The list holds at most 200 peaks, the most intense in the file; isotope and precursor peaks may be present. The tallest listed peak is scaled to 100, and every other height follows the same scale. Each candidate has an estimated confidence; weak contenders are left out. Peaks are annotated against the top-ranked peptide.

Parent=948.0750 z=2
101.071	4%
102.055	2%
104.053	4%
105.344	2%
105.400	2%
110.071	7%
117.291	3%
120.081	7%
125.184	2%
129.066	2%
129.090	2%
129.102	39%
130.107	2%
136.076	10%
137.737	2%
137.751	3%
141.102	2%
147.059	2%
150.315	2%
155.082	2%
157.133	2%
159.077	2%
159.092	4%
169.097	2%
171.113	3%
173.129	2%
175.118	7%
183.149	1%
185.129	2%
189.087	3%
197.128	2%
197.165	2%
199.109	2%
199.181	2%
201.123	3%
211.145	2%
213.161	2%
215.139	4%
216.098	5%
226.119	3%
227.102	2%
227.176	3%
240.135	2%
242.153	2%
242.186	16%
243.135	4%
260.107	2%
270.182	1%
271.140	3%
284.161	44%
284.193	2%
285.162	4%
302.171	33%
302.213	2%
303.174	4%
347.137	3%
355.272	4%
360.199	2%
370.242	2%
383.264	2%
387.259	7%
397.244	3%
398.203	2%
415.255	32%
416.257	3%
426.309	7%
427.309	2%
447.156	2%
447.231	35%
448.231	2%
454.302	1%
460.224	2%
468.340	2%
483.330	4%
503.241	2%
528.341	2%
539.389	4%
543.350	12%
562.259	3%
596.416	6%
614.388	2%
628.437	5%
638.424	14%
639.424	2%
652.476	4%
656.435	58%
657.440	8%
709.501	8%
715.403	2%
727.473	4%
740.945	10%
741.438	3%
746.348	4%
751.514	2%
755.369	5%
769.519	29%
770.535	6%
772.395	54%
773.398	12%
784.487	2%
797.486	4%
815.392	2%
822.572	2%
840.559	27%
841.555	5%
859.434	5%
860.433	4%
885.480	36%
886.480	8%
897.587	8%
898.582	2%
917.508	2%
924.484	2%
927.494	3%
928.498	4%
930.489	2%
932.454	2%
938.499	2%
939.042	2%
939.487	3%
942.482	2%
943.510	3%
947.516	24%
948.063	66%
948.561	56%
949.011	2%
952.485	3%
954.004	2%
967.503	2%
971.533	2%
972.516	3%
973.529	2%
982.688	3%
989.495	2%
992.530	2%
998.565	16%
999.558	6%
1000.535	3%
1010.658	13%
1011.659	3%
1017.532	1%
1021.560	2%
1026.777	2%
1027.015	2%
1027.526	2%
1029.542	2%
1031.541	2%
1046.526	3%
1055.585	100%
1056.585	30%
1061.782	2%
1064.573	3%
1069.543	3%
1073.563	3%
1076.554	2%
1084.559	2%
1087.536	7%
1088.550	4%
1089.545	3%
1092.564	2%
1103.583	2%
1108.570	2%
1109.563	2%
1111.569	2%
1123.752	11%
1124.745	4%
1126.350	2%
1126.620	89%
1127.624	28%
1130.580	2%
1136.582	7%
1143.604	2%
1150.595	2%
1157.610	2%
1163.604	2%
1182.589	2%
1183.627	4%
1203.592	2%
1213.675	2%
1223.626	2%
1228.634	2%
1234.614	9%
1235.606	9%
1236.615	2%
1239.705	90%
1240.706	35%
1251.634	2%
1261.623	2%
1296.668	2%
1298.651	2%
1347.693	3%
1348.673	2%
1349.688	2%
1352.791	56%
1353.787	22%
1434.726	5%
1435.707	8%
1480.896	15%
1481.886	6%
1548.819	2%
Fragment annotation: 175.118 (y1), 360.199 (y3), 447.231 (y4), 562.259 (y5), 772.395 (y7), 885.480 (y8), 998.565 (y9), 1055.585 (y10), 1126.620 (y11), 1239.705 (y12), 1352.791 (y13), 1480.896 (y14), 740.945 (y14++), 797.486 (y15++), 189.087 (b2), 302.171 (b3), 415.255 (b4), 543.350 (b5), 656.435 (b6), 769.519 (b7), 840.559 (b8), 1010.658 (b10), 1123.752 (b11), 755.369 (y7-NH3), 284.161 (b3-H2O), 397.244 (b4-H2O), 638.424 (b6-H2O), 751.514 (b7-H2O), 387.259 (a4), 628.437 (a6), 129.066 (int. AG), 157.133 (int. LA-CO), 171.113 (int. GI), 183.149 (int. IP-CO), 185.129 (int. LA), 197.128 (int. TL-H2O), 199.181 (int. LL-CO), 211.145 (int. IP), 215.139 (int. TL), 227.176 (int. LL), 242.186 (int. LK), 355.272 (int. LLK), 426.309 (int. KILA), 101.071 (imm(Q)), 285.162 (b3-H2O M+1), 303.174 (b3 M+1), 416.257 (b4 M+1), 427.309 (int. KILA M+1), 448.231 (y4 M+1), 639.424 (b6-H2O M+1), 657.440 (b6 M+1), 773.398 (y7 M+1), 841.555 (b8 M+1), 886.480 (y8 M+1), 1011.659 (b10 M+1), 1056.585 (y10 M+1), 1127.624 (y11 M+1), 1240.706 (y12 M+1), 1353.787 (y13 M+1)
Ranked matches:
#1 STLLKILAGIIPIDSGQR [almost certain, 99%]
Modified residues: none
Chemical formula: C85H151N23O25
Monoisotopic mass: 1894.1251 Da
Error: +5.4 ppm
Matched intensity: 64%
Cleavages seen: 14 of 17
Measured neutral mass: 1894.135 Da
Residues the ladder does not order: S1-T2, P12-I13, G16-Q17

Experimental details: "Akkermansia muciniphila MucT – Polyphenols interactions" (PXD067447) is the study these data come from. The sample originates from Akkermansia muciniphila ATCC BAA-835. The sample was digested using trypsin. Acquisition: HCD on Orbitrap Exploris 480.